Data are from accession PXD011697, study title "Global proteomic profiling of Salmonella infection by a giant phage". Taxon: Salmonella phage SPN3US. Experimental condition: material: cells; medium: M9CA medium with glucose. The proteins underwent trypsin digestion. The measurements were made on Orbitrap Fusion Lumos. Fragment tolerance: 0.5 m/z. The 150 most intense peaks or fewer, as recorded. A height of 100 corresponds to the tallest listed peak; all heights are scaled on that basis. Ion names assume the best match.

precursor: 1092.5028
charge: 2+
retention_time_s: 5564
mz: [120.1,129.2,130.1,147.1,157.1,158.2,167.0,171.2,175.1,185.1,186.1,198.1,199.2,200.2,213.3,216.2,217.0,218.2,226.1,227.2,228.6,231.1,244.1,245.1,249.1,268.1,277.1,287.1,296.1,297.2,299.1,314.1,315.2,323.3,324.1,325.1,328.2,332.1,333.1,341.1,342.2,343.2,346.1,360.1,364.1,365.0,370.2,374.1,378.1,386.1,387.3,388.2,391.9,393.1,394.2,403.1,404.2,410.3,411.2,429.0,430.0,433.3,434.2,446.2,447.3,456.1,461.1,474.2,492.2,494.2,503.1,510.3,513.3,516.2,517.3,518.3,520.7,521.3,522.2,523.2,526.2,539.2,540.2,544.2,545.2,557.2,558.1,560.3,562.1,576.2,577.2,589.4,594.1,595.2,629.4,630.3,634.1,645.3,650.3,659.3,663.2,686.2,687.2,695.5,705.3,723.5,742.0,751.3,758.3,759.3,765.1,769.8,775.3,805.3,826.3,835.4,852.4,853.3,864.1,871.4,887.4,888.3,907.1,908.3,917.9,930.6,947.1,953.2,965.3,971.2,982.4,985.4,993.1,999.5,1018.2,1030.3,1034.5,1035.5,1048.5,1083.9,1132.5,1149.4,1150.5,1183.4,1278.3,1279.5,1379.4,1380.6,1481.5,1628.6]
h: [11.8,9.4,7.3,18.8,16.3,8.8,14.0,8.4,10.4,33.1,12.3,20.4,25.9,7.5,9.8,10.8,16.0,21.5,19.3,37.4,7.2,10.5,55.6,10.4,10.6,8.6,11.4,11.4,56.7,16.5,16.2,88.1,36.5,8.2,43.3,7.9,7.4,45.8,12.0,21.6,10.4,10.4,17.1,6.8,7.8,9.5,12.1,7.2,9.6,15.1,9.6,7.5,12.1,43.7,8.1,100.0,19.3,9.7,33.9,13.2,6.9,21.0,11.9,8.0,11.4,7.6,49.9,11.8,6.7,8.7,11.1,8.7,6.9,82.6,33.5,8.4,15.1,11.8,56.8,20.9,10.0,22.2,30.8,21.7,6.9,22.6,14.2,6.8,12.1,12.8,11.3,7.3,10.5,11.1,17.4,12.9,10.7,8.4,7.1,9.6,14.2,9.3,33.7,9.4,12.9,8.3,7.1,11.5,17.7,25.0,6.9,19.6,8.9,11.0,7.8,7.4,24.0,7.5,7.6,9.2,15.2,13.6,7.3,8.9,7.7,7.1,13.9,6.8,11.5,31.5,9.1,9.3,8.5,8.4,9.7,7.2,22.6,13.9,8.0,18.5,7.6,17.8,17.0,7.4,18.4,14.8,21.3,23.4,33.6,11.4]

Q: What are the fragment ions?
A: 403.1 -> y4; 314.1 -> y3-H2O; 516.2 -> y5; 244.1 -> b2; 332.1 -> y3; 324.1 -> b3-NH3; 411.2 -> b4-NH3; 687.2 -> b6-NH3; 517.3 -> y5 13C; 971.2 -> y17++; 540.2 -> b5-NH3; 1034.5 -> y9; 557.2 -> b5; 539.2 -> b5-H2O; 341.1 -> b3; 218.2 -> y2; 404.2 -> y4 13C; 226.1 -> b2-H2O; 147.1 -> y1; 1149.4 -> y10; 758.3 -> y7; 629.4 -> y6; 887.4 -> y8; 386.1 -> y4-NH3; 1035.5 -> y9 13C; 120.1 -> F immonium; 805.3 -> b7; 686.2 -> b6-H2O

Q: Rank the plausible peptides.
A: QDPSEFTTEDFEEIIANAK
Estimated confidence: high, 99%

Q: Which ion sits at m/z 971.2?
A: The identity of the m/z 971.2 peak is y17++: the last 17 residues (PSEFTTEDFEEIIANAK), charge 2+.

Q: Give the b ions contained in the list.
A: b2, b3, b5 and b7.